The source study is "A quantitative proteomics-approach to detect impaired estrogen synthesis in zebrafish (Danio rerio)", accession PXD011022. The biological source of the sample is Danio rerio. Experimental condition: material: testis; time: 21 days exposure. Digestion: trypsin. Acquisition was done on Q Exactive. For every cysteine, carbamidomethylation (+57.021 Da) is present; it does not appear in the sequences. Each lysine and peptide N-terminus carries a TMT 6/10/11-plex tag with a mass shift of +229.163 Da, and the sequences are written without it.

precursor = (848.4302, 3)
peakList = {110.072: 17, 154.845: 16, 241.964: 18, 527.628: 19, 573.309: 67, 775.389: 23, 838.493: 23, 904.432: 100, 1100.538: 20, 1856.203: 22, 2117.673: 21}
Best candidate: VEDMAELTCLNEASVLHNLR, 60%; alternatively something unlisted, 40%
Observed mass: 2542.269 Da
Labelled peaks: imm H (110.072), b3 (573.309), b5 (775.389), y7 (838.493), b6 (904.432), b8-H2O (1100.538)